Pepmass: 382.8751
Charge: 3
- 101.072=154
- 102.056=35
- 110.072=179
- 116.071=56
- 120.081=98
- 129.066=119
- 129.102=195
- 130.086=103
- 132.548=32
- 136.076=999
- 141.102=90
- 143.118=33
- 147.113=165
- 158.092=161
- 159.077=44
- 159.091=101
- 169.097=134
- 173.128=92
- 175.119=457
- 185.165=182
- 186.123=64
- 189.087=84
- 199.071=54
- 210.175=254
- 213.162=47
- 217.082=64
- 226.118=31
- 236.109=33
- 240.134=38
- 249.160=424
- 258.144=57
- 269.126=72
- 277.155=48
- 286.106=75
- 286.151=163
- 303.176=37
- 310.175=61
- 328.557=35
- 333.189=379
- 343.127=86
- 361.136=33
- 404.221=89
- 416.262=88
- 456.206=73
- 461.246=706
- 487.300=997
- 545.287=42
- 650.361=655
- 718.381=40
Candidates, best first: {"IVSESGIGAGTR": "99%"}
PTMs: none | Formula: C47H83N15O18 | Theoretical neutral mass: 1145.6041 Da | Neutral mass: 1145.603 Da | Order taken from the database: I1-V2, S3-E4, S5-I7, G10-T11
Assigned peaks: 175.119 [y1], 333.189 [y3], 404.221 [y4], 461.246 [y5], 718.381 [y8], 213.162 [b2], 158.092 [y1-17], 185.165 [a2], 240.134 [int(SGI-18)], 258.144 [int(SGI)], 361.136 [int(SESG)], 102.056 [immonium E]

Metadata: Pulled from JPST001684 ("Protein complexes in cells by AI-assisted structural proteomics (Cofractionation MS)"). organism=Bacillus subtilis subsp. subtilis str. 168. Recorded for this sample: strain: 168. Protein digestion was performed with trypsin. Which instrument? Q Exactive.